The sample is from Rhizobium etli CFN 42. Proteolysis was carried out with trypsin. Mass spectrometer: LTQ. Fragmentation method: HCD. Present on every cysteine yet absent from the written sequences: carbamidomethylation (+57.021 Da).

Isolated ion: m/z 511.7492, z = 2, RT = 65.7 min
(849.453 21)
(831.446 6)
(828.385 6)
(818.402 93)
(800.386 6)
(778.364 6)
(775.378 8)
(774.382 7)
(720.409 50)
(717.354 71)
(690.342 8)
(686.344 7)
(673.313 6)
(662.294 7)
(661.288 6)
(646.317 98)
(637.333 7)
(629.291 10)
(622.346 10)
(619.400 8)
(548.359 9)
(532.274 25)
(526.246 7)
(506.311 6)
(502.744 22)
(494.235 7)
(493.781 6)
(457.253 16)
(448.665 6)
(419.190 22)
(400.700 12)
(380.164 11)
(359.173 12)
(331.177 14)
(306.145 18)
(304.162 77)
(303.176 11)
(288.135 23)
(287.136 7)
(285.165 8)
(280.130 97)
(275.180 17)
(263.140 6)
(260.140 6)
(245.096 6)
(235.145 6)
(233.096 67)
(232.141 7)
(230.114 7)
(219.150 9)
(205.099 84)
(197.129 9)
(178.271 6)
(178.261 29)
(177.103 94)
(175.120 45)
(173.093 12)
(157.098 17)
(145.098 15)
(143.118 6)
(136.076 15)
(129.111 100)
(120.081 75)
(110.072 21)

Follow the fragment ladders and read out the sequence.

Taking the precursor at m/z 511.7492 with its charge of 2+, we get a neutral mass of 1021.484 Da.

The y-ion series, read from the C-terminus, with a start of 19.018 (water plus a proton):
y1 175.120: +156.102 = R
y2 304.162: +129.042 = E
y3 419.190: +115.028 = D
y4 532.274: +113.084 = L/I
y5 646.317: +114.043 = N
y6 717.354: +71.037 = A
y7 818.402: +101.048 = T
Subtract the last y ion from the whole peptide (MH+): 204.09 = possibly F + G (order not shown)

Take a proton (1.007) as the start and read the b series from the N-terminus:
b2 205.099: +204.092 = possibly F + G (order not shown)
b3 306.145: +101.046 = T

These singly charged ions give only part of the sequence: [gap 204.092]TANLDER. L is written for L/I.

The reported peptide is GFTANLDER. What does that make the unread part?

204.092 = GF (calculated 204.090)
Whole peptide: calculated 1021.483 Da, measured 1021.484.

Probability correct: 99%
Interpreted peaks: 120.081 [immonium F] | 145.098 [int(TA-CO)] | 173.093 [int(TA)] | 175.120 [y1+] | 177.103 [a2+] | 205.099 [b2+] | 287.136 [y2-NH3+] | 288.135 [b3-H2O+] | 304.162 [y2+] | 306.145 [b3+] | 359.173 [b4-H2O+] | 400.700 [y7-H2O++] | 419.190 [y3+] | 502.744 [precursor-H2O++] | 532.274 [y4+] | 629.291 [y5-NH3+] | 646.317 [y5+] | 717.354 [y6+] | 800.386 [y7-H2O+] | 818.402 [y7+]